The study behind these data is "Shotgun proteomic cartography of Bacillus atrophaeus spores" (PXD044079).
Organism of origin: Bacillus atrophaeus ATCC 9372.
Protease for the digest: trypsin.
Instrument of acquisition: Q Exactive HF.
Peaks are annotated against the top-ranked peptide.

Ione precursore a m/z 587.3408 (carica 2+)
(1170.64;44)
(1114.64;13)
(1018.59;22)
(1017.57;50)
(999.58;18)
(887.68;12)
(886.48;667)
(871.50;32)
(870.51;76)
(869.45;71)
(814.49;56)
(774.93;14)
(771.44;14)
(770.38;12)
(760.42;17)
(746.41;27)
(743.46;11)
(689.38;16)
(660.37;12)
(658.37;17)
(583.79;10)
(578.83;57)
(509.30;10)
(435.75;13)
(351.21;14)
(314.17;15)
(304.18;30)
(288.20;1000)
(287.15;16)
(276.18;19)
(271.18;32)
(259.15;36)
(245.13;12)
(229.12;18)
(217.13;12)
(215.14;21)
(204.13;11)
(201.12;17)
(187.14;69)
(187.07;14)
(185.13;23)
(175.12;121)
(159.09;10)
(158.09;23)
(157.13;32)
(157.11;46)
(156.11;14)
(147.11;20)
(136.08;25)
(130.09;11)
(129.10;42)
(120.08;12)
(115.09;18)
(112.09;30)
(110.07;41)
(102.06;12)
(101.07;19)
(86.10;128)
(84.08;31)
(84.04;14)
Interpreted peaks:
m/z 175.12: y1+ +R
m/z 288.20: y2+ +L
m/z 660.37: y6+
m/z 870.51: y8+ +PI
m/z 435.75: y8++
m/z 1017.57: y9+ +F
m/z 509.30: y9++
m/z 304.18: b2+ +RF
m/z 658.37: b6+
m/z 771.44: b7+ +I
m/z 886.48: b8+ +D
m/z 157.11: y1-H2O+
m/z 158.09: y1-NH3+
m/z 271.18: y2-NH3+
m/z 287.15: b2-NH3+
m/z 869.45: b8-NH3+
m/z 276.18: a2+
m/z 578.83: precursor-NH3++
m/z 201.12: int. SI
m/z 217.13: int. FP-CO
m/z 229.12: int. ID
m/z 245.13: int. FP
m/z 86.10: imm(L/I)
m/z 112.09: imm(R-NH3)
m/z 120.08: imm(F)
Interpretation: RFPIGSIDLR
How sure: 99%
PTMs: none; Precursor mass error: +0.4 ppm; Matched intensity: 76%; Source protein: lipoate--protein ligase (BATR1942_02735, A0ABM5LUJ0); Residues: 256-265; Precursor neutral mass: 1172.667 Da